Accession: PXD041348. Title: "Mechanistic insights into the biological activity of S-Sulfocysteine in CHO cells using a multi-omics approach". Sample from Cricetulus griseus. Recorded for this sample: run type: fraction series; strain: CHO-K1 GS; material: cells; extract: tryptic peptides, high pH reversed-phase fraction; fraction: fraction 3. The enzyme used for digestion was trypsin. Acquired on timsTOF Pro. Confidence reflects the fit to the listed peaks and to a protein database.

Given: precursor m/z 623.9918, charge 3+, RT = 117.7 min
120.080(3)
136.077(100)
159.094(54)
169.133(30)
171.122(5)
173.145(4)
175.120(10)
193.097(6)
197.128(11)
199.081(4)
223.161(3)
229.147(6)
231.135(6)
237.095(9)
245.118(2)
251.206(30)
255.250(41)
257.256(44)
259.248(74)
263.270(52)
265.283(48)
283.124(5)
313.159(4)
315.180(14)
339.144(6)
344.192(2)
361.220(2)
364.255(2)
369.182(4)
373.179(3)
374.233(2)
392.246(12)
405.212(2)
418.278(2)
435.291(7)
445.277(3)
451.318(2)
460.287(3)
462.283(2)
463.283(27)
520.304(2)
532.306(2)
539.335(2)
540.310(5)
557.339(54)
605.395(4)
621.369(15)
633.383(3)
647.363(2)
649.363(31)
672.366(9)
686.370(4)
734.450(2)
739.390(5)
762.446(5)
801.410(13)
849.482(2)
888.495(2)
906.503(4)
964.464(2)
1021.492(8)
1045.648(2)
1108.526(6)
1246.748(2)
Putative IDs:
1. [TMTpro]-SAWLSGYEDPVVSR	0.99
PTMs: a TMTpro tag on the N-terminus | Chemical formula: C78[13C]7H129N19[15N]2O26 | Precursor mass error: -3.1 ppm | Matched intensity: 51% | Bond coverage: 12 of 13 | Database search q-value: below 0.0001 | Order not fixed by the main ion series: V12-S13
Ions assigned:
175.120 → y1
361.220 → y3
460.287 → y4
557.339 → y5
672.366 → y6
801.410 → y7
964.464 → y8
1021.492 → y9
1108.526 → y10
392.246 → b1
463.283 → b2
649.363 → b3
762.446 → b4
849.482 → b5
906.503 → b6
344.192 → y3-NH3
539.335 → y5-H2O
540.310 → y5-NH3
445.277 → b2-H2O
888.495 → b6-H2O
364.255 → a1
435.291 → a2
621.369 → a3
734.450 → a4
169.133 → int. PV-CO
197.128 → int. PV
136.077 → immonium Y
159.094 → immonium W